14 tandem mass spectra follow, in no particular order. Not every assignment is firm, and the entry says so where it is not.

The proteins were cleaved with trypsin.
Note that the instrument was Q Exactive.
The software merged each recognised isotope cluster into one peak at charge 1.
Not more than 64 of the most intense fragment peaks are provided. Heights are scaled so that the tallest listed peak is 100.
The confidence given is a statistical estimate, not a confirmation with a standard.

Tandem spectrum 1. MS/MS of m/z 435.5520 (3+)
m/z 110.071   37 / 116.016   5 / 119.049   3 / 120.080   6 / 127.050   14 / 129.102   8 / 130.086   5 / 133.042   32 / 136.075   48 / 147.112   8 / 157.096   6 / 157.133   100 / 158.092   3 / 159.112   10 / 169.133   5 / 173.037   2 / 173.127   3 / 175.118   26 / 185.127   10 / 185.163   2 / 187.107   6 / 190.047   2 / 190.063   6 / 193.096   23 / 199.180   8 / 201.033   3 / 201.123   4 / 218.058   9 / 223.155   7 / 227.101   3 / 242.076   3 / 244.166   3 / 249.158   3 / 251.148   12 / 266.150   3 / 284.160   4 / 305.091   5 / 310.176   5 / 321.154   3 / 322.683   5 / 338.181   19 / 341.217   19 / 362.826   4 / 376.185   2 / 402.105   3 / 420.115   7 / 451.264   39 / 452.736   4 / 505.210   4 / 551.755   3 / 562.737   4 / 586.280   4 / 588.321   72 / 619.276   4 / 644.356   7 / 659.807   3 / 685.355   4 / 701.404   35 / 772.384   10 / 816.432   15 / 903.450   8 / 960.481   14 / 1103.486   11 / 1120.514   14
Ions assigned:
mz,ion
175.12,y1 +R
338.18,y2 +Y
451.26,y3 +L
588.32,y4 +H
701.40,y5 +L
816.43,y6 +D
960.48,y8 +GS
1120.51,y9 +C(cam)
185.13,b2 +AI
158.09,y1-NH3
321.15,y2-NH3
1103.49,y9-NH3
551.76,y9-H2O++
157.13,a2
190.06,int. C(cam)G-CO
218.06,int. C(cam)G
223.16,int. LH-CO
251.15,int. LH
305.09,int. C(cam)GS
420.12,int. C(cam)GSD
110.07,imm(H)
133.04,imm(C(cam))
136.08,imm(Y)
Proposed peptides:
1) AIC(cam)GSDLHLYR | 0.99

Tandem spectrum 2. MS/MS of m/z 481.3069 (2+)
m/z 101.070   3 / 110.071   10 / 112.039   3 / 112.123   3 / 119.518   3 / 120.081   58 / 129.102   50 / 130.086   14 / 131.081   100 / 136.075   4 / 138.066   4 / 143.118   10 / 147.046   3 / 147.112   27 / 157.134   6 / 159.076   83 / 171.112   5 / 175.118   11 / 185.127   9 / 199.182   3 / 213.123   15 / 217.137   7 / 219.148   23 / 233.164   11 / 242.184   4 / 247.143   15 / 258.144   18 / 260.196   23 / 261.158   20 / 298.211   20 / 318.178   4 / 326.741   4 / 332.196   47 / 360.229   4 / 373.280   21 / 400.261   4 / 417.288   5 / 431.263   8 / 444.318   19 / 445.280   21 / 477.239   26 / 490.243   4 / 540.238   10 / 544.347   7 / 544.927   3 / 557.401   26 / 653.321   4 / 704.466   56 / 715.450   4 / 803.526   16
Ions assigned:
mz,ion
147.11,y1 +K
260.20,y2 +L
373.28,y3 +L
444.32,y4 +A
557.40,y5 +L
704.47,y6 +F
159.08,b2 +SA
258.14,b3 +V
129.10,y1-H2O
130.09,y1-NH3
242.18,y2-H2O
131.08,a2
143.12,int. AV-CO
157.13,int. LA-CO
171.11,int. AV
185.13,int. LA
219.15,int. VF-CO
233.16,int. FL-CO
247.14,int. VF
261.16,int. FL
298.21,int. LAL
318.18,int. AVF
332.20,int. FLA
360.23,int. VFL
431.26,int. AVFL
445.28,int. FLAL
120.08,imm(F)
Proposed peptides:
1) SAVFLALLK | 0.99

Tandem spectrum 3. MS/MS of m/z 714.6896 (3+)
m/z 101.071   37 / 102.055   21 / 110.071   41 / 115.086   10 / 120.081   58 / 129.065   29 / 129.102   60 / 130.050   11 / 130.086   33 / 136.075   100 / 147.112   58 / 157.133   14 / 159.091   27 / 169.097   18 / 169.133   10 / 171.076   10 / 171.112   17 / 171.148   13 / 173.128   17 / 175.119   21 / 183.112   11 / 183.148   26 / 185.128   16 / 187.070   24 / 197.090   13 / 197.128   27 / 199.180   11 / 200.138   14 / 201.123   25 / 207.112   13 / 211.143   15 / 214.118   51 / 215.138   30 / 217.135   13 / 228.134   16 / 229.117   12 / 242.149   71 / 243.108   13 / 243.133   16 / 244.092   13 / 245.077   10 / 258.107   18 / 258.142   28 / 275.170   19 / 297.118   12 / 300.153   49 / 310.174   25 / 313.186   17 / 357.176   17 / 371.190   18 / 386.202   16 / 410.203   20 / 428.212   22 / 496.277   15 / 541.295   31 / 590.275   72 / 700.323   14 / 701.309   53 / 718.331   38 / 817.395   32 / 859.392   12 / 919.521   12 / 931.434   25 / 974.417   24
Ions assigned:
mz,ion
147.11,y1 +K
275.17,y2 +Q
590.28,y5 +GEE
718.33,y6 +Q
817.40,y7 +V
129.07,b2 +GA
242.15,b3 +L
313.19,b4 +A
428.21,b5 +D
541.30,b6 +I
129.10,y1-H2O
130.09,y1-NH3
258.14,y2-NH3
386.20,y3-H2O
700.32,y6-H2O
701.31,y6-NH3
410.20,b5-H2O
101.07,a2
243.11,int. AGN
258.11,int. GEA
300.15,int. LAD
371.19,int. ALAD
102.06,imm(E)
Proposed peptides:
1) GALADILGEAGNQNVQGEEQK isolated at M+1 | 0.99

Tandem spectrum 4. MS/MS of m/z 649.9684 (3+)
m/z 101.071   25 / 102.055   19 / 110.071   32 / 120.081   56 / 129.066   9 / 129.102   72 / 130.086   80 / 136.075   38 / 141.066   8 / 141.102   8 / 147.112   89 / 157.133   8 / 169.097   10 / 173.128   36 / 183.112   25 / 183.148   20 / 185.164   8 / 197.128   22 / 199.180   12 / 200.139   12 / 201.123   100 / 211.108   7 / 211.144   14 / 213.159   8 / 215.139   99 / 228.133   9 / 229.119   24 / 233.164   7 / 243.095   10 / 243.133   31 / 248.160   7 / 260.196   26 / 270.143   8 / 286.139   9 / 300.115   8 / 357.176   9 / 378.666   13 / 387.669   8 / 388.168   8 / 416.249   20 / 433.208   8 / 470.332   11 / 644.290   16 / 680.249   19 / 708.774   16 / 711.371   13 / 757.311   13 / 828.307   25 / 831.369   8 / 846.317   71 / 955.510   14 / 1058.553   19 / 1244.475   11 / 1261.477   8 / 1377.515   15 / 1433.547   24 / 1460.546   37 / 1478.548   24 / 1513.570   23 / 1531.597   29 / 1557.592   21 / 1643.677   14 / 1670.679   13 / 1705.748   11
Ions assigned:
mz,ion
147.11,y1 +K
260.20,y2 +I
470.33,y4 +PI
955.51,y9
1705.75,y15
243.13,b2 +EL
846.32,b7
1377.52,b12
1478.55,b13 +T
129.10,y1-H2O
130.09,y1-NH3
828.31,b7-H2O
1244.48,b11-H2O
1460.55,b13-H2O
1557.59,b14-H2O
1670.68,b15-H2O
102.06,a1
215.14,a2
644.29,prec-NH3+++
173.13,int. LS-CO
183.11,int. LS-H2O
183.15,int. PI-CO
201.12,int. LS
211.14,int. PI
120.08,imm(F)
136.08,imm(Y)
Proposed peptides:
1) ELLSSYDFPGDDTPIIK plus a calcium ion in place of two protons (+37.947 Da), site not determined | 0.40

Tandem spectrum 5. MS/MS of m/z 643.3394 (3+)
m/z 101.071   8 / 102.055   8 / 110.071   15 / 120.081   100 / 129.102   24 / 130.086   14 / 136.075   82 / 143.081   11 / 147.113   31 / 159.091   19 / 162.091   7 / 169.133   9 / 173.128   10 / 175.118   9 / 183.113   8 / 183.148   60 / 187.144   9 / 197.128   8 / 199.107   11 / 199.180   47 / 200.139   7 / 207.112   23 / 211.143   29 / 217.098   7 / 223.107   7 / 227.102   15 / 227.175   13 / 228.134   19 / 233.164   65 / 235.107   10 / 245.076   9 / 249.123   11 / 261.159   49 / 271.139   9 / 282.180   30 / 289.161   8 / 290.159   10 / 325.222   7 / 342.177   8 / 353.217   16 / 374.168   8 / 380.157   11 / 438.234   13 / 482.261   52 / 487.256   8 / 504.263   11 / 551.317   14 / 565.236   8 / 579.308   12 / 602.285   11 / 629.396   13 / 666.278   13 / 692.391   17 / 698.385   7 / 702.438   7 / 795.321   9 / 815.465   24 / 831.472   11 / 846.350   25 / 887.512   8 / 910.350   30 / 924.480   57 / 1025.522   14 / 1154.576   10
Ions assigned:
mz,ion
175.12,y1 +R
289.16,y2 +N
565.24,y4 +M(ox)E
666.28,y5 +T
795.32,y6 +E
910.35,y7 +D
227.18,b2 +LL
602.29,y5-CH4SO
846.35,y7-CH4SO
199.18,a2
102.06,imm(E)
Proposed peptides:
1) LLPIAAEPLVDETM(ox)ENR isolated at M+1 | 0.75

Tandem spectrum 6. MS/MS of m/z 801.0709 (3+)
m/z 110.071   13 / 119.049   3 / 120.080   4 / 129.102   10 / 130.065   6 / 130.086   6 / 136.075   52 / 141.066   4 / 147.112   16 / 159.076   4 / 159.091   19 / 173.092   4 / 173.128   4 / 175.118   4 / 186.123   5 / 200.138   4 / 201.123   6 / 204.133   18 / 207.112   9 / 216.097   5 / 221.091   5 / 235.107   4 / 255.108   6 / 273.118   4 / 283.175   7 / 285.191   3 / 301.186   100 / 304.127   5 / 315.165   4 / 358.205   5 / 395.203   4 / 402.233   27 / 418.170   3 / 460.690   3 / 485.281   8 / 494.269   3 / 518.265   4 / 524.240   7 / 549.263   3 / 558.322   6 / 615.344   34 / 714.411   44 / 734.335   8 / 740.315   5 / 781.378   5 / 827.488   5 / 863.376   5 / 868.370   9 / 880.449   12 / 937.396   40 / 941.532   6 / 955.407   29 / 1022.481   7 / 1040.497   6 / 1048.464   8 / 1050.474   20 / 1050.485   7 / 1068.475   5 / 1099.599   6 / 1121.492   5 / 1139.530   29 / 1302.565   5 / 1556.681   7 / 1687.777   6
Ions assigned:
mz,ion
147.11,y1 +K
204.13,y2 +G
301.19,y3 +P
402.23,y4 +T
558.32,y6 +GV
615.34,y7 +G
714.41,y8 +V
827.49,y9 +I
941.53,y10 +N
1099.60,y12 +GT
524.24,b5
740.32,b7 +SE
868.37,b8 +Q
955.41,b9 +S
1068.48,b10 +I
1139.53,b11 +A
1687.78,b16
129.10,y1-H2O
130.09,y1-NH3
186.12,y2-H2O
283.18,y3-H2O
937.40,b9-H2O
1050.49,b10-H2O
1556.68,b15-H2O
1040.50,a10
141.07,int. GT-H2O
159.08,int. GT
173.13,int. SI-CO
201.12,int. SI
207.11,int. AY-CO
216.10,int. QS
221.09,int. YG
235.11,int. AY
255.11,int. GTN-H2O
273.12,int. GTN
315.17,int. GGVT
110.07,imm(H)
136.08,imm(Y)
Proposed peptides:
1) N(deam)GTLHSEQSIAYGTNIVGGVTPGK | 0.40

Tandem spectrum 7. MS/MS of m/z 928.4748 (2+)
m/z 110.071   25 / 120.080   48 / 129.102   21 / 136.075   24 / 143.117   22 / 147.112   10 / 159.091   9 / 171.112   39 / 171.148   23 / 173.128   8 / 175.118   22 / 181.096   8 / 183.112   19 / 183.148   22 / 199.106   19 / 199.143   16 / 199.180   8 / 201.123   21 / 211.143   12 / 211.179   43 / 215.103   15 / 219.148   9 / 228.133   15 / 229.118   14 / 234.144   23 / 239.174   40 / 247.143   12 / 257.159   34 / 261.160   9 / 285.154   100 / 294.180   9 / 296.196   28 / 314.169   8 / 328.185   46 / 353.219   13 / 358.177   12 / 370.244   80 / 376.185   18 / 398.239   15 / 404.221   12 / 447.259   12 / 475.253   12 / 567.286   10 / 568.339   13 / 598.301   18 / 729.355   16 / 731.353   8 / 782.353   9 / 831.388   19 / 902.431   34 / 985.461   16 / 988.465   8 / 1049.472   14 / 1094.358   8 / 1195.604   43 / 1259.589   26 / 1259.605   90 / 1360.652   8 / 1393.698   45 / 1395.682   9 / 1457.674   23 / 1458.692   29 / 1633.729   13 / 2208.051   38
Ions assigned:
mz,ion
175.12,y1 +R
404.22,y3 +TQ
567.29,y4 +Y
831.39,y6 +TY
902.43,y7 +A
1049.47,y8 +M(ox)
1259.61,y10 +PL
1360.65,y11 +T
729.36,y12++ +P
171.11,b2 +GI
228.13,b3 +G
285.15,b4 +G
398.24,b5 +L
1195.60,y10-CH4SO
1393.70,y12-CH4SO
143.12,a2
257.16,a4
370.24,a5
358.18,int. PLM(ox)
136.08,imm(Y)
Proposed peptides:
1) GIGGLPTPLM(ox)ATYYTQR isolated at M+1 | 0.99

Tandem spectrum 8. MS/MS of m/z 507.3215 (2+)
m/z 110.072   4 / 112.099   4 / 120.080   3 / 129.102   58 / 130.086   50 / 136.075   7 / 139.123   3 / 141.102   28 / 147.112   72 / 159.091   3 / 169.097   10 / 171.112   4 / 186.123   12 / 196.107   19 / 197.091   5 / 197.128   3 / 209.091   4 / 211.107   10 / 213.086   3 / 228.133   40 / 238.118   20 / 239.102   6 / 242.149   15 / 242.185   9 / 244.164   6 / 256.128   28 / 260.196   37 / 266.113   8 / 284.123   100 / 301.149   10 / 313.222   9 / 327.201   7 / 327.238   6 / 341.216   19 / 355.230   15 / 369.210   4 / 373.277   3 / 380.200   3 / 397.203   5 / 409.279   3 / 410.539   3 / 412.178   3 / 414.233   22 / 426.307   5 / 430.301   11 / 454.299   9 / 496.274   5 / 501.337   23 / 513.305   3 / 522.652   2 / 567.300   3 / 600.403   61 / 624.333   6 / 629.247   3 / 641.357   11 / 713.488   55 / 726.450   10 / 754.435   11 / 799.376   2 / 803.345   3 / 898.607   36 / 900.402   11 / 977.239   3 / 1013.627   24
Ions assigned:
mz,ion
147.11,y1 +K
260.20,y2 +L
373.28,y3 +L
430.30,y4 +G
501.34,y5 +A
600.40,y6 +V
713.49,y7 +I
898.61,y8 +K(cam)
301.15,b2 +DK(cam)
414.23,b3 +I
513.31,b4 +V
641.36,b6 +AG
754.44,b7 +L
129.10,y1-H2O
130.09,y1-NH3
242.19,y2-H2O
284.12,b2-NH3
397.20,b3-NH3
496.27,b4-NH3
624.33,b6-NH3
369.21,b7-NH3++
726.45,a7
1013.63,prec
171.11,int. VA
228.13,int. VAG
242.15,int. AGL
341.22,int. IVAG
355.23,int. AGLL
Proposed peptides:
1) DK(cam)IVAGLLK | 0.70

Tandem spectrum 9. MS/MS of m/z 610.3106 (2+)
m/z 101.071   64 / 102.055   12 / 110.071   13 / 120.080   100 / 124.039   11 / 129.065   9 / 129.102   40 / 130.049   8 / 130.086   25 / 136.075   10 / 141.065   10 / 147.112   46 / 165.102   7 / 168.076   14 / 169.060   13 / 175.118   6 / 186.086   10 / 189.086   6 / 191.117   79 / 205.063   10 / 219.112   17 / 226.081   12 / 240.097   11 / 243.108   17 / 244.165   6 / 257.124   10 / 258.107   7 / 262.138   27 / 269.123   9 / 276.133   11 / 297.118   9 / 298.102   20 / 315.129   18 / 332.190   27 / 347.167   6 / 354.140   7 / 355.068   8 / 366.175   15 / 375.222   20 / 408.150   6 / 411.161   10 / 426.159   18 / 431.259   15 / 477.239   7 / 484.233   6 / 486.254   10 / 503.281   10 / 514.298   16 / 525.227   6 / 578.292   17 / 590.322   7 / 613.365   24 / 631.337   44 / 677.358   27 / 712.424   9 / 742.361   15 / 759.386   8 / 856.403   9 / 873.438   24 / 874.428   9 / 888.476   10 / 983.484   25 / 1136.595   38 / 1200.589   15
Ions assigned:
mz,ion
147.11,y1 +K
332.19,y4 +GGA
431.26,y5 +V
578.29,y6 +M(ox)
677.36,y7 +V
186.09,b2 +QG
315.13,b3 +E
129.10,y1-H2O
130.09,y1-NH3
514.30,y6-CH4SO
613.37,y7-CH4SO
168.08,b2-H2O
169.06,b2-NH3
297.12,b3-H2O
298.10,b3-NH3
426.16,b4-NH3
525.23,b5-NH3
101.07,a1
102.06,imm(E)
Proposed peptides:
1) QGEQVVM(ox)VGGAK isolated at M+1 | 0.99

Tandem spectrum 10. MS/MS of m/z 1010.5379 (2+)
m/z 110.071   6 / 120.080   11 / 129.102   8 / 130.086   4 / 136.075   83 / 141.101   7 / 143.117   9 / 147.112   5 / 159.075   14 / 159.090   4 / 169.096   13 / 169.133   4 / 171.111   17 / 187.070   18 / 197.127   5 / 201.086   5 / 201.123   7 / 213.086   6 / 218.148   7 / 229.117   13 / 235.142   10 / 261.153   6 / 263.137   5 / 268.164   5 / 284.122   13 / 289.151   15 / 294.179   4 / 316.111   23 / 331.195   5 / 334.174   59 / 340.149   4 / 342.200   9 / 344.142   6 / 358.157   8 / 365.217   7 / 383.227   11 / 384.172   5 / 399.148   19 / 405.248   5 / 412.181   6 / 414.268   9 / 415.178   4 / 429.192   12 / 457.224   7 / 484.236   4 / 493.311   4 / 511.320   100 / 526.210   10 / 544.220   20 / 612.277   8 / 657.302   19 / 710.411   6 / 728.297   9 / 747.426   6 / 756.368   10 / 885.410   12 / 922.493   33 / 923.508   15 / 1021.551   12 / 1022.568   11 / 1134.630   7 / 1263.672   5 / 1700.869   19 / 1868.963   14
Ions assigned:
mz,ion
147.11,y1 +K
218.15,y2 +A
414.27,y4 +PV
511.32,y5 +P
710.41,y7 +AQ
922.49,y9 +PD
1021.55,y10 +V
1134.63,y11 +I
1263.67,y12 +E
187.07,b2 +DA
316.11,b3 +E
429.19,b4 +L
544.22,b5 +D
657.30,b6 +L
756.37,b7 +V
885.41,b8 +E
129.10,y1-H2O
130.09,y1-NH3
201.12,y2-NH3
526.21,b5-H2O
159.08,a2
143.12,int. VA-CO
169.13,int. VP-CO
171.11,int. VA
197.13,int. VP
201.09,int. AE
213.09,int. PD
229.12,int. LD
268.16,int. PVA
284.12,int. PDA
294.18,int. PPV
340.15,int. ELD-H2O
342.20,int. LDL
358.16,int. ELD
365.22,int. PPVA
412.18,int. PDAQ
457.22,int. DLVE
Proposed peptides:
1) DAELDLVEIVPDAQPPVAK isolated at M+1 | 0.99

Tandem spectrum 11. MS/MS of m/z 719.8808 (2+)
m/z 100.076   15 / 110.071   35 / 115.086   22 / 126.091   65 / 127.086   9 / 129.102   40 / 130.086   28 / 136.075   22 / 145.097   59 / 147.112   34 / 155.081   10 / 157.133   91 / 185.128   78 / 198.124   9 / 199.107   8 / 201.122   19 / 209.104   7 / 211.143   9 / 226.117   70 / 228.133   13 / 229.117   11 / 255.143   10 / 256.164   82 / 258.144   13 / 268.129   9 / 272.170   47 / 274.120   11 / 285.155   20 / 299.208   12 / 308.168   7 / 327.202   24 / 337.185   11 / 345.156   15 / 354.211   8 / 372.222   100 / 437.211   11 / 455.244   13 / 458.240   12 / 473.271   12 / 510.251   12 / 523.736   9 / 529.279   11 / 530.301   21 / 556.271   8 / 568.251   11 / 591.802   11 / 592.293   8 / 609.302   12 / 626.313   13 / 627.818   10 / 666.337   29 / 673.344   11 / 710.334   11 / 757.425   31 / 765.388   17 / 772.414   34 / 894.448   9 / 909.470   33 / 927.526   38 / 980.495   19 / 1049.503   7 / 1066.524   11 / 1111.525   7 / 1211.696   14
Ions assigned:
mz,ion
147.11,y1 +K
372.22,y3 +PQ
473.27,y4 +T
673.34,y6 +EA
772.41,y7 +V
909.47,y8 +H
455.24,y8++
591.80,y11++ +AMA
185.13,b2 +AI
256.16,b3 +A
327.20,b4 +A
458.24,b5 +M
529.28,b6 +A
666.34,b7 +H
894.45,b9 +VE
1066.52,b11 +AT
129.10,y1-H2O
130.09,y1-NH3
258.14,y2-NH3
354.21,y3-H2O
157.13,a2
299.21,a4
198.12,int. PQ-CO
199.11,int. TP
201.12,int. VE-CO
209.10,int. AH
226.12,int. PQ
229.12,int. VE
274.12,int. AAM
308.17,int. AHV
345.16,int. AAMA
437.21,int. AHVE
110.07,imm(H)
Proposed peptides:
1) AIAAMAHVEATPQK isolated at M+1 | 0.99

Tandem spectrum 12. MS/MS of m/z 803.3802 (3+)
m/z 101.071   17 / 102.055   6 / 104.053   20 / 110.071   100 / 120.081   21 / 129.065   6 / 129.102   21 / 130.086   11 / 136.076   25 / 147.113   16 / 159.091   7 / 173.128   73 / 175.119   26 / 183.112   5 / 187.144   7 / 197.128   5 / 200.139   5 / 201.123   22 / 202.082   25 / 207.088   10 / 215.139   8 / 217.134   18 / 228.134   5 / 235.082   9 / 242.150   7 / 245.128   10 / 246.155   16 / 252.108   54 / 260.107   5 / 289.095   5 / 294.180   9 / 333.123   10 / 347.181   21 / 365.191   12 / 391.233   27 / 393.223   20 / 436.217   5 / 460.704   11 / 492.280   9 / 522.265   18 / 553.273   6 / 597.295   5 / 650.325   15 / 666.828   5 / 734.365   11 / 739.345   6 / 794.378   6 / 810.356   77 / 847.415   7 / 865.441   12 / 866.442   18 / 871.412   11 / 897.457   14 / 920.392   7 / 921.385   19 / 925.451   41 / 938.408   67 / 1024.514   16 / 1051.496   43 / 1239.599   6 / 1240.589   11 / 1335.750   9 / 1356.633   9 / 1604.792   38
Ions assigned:
mz,ion
175.12,y1 +R
246.16,y2 +A
393.22,y3 +F
522.27,y4 +E
650.33,y5 +Q
810.36,y6 +C(cam)
938.41,y7 +Q
1051.50,y8 +L
129.07,b2 +GA
260.11,b3 +M
925.45,b9
1024.51,b10 +V
1356.63,b13 +SNM
920.39,y7-H2O
921.39,y7-NH3
460.70,y7-H2O++
101.07,a2
897.46,a9
187.14,int. LT-CO
197.13,int. LT-H2O
200.14,int. NL-CO
202.08,int. SN
215.14,int. LT
228.13,int. NL
242.15,int. LQ
289.10,int. QC(cam)
333.12,int. SNM
102.06,imm(E)
104.05,imm(M)
110.07,imm(H)
120.08,imm(F)
Proposed peptides:
1) GAMLTHSNLVSNMLQC(cam)QEFAR isolated at M+1 | 0.98

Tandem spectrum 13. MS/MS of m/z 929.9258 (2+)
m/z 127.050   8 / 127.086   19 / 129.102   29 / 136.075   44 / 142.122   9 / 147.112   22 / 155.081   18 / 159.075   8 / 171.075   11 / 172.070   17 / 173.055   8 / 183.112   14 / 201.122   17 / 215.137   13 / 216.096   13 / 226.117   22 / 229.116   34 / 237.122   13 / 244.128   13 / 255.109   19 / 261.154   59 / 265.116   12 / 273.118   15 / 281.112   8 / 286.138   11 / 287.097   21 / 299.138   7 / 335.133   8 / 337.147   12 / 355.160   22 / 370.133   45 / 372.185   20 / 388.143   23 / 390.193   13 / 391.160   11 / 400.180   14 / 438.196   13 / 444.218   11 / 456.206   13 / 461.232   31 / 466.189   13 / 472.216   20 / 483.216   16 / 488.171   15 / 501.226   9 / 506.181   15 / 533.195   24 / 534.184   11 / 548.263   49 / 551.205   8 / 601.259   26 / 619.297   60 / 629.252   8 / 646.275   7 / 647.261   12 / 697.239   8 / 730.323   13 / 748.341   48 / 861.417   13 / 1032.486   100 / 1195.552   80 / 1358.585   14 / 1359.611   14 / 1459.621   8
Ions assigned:
mz,ion
147.11,y1 +K
261.15,y2 +N
390.19,y3 +E
461.23,y4 +A
548.26,y5 +S
619.30,y6 +A
748.34,y7 +E
861.42,y8 +I
1032.49,y10 +GN
1195.55,y11 +Y
229.12,b2 +IN(deam)
286.14,b3 +G
400.18,b4 +N
501.23,b5 +T
129.10,y1-H2O
244.13,y2-NH3
372.19,y3-H2O
730.32,y7-H2O
483.22,b5-H2O
646.28,b6-H2O
647.26,b6-NH3
201.12,a2
159.08,int. AS
172.07,int. GN
173.06,int. N(deam)G
216.10,int. NT
237.12,int. TY-CO
255.11,int. GNT-H2O
265.12,int. TY
273.12,int. GNT
287.10,int. N(deam)GN
335.13,int. YGN
388.14,int. N(deam)GNT
136.08,imm(Y)
Proposed peptides:
1) IN(deam)GNTYYGNIEASAENK | 0.98

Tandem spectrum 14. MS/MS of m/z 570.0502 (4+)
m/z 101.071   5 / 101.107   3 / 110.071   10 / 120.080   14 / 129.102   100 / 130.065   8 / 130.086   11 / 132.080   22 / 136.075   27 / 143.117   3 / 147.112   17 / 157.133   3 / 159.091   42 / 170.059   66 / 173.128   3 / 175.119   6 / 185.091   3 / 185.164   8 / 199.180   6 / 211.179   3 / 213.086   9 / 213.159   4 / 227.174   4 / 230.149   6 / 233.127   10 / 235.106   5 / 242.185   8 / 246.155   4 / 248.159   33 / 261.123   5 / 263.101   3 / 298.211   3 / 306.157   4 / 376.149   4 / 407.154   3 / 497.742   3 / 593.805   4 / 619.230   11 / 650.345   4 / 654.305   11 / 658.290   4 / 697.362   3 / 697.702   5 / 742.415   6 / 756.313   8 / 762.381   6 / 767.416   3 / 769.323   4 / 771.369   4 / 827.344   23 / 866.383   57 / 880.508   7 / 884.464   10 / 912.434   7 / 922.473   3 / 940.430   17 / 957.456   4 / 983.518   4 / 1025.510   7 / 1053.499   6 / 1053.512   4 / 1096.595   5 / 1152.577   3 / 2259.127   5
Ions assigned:
mz,ion
147.11,y1 +K
248.16,y2 +T
654.31,y5 +YQD
769.32,y6 +D
866.38,y7 +P
497.74,y8++ +K
697.36,y18+++
957.46,b8
129.10,y1-H2O
130.09,y1-NH3
230.15,y2-H2O
756.31,b6-NH3
827.34,b7-NH3
940.43,b8-NH3
1053.51,b9-NH3
1152.58,b10-NH3
884.46,b15-H2O++
185.09,int. PD-CO
185.16,int. IV-CO
199.18,int. LI-CO
213.09,int. PD
213.16,int. IV
227.17,int. LI
242.19,int. LK
298.21,int. ALI
376.15,int. PDY
407.15,int. DYQ
619.23,int. PDYQD
101.07,imm(Q)
101.11,imm(K)
136.08,imm(Y)
159.09,imm(W)
697.70,y18+++ iso1
Proposed peptides:
1) WGERPM(ox)ALIVLKPDYQDTK isolated at M+1 | 0.70
2) WGERP(ox)MALIVLKPDYQDTK isolated at M+1 | 0.15
These differ only in where the modification sits.